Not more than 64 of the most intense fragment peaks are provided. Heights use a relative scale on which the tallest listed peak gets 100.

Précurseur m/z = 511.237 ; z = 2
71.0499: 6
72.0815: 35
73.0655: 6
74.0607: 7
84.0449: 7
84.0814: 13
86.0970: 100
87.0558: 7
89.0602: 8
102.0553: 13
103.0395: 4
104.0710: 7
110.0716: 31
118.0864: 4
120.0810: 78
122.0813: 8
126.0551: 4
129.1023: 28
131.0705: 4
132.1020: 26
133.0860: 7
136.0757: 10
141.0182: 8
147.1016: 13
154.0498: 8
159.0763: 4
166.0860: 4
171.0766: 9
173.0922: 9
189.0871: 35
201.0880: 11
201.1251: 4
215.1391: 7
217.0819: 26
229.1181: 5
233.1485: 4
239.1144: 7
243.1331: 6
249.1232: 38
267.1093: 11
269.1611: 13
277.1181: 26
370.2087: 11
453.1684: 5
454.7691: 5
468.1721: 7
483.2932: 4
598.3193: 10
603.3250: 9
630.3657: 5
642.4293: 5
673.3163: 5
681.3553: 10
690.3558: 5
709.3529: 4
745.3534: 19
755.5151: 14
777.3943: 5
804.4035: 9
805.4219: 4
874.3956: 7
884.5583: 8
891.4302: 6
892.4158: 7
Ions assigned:
132.10 y1+
269.16 y2+
370.21 y3+
483.29 y4+
598.32 y5+
745.35 y6+
874.40 y7+
277.12 b2+
681.36 y6-CH4SO+
249.12 a2+
201.13 internal DI-CO
215.14 internal IT
229.12 internal DI
239.11 internal TH
74.06 immonium T
84.04 immonium E-H2O
86.10 immonium L/I
102.06 immonium E
110.07 immonium H
120.08 immonium F
Possible sequences:
1. FEM[Oxidation]DITHL: 99%
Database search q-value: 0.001; Protein: DnaJ homolog subfamily B member 11 (DNAJB11, Q9UBS4); Location: 273-280

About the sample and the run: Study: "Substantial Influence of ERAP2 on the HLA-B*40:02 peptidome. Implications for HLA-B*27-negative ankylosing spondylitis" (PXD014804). The sample was sourced from Homo sapiens. Recorded for this sample: strain: HMy2.C1R transfected with HLA-B*40:02; material: B lymphoblastoid cells; extract: HLA class I-bound peptides (W6/32 immunoaffinity, acid elution). Enzyme: none (no digestion step). MS2 spectra: HCD, acquired on Q Exactive.